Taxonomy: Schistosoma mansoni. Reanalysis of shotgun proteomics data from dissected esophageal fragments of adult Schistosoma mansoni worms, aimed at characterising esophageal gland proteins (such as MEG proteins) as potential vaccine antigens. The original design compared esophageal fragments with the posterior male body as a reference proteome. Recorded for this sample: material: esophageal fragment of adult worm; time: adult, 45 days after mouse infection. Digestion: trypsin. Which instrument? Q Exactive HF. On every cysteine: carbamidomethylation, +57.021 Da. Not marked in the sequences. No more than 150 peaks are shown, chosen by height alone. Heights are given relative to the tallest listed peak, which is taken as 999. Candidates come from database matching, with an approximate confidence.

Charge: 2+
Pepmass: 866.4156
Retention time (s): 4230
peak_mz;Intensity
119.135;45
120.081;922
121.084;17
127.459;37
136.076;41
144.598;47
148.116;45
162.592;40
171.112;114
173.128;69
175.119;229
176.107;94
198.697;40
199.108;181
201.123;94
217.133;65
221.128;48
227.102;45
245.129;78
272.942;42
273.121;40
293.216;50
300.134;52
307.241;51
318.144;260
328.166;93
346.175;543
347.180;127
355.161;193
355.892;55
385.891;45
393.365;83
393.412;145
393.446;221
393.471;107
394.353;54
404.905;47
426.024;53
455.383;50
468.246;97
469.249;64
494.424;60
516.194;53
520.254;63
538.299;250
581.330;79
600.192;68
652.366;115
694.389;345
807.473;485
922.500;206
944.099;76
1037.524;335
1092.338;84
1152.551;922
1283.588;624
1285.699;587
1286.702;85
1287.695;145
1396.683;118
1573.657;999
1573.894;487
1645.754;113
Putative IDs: {"FTSLMDDDLGVYSLR": "99%"}
Molecular formula: C76H118N18O26S
Calculated mass: 1730.8185 Da
Intensity explained: 46%
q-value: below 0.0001
Neutral mass: 1730.817 Da
Peak identities:
120.08  immonium F
121.08  immonium F 13C
136.08  immonium Y
171.11  internal LG
173.13  internal SL-CO
175.12  y1
201.12  internal SL
221.13  a2
318.14  b3-H2O
538.30  y4
694.39  y6
807.47  y7
922.50  y8
1037.52  y9
1152.55  y10
1283.59  y11
1396.68  y12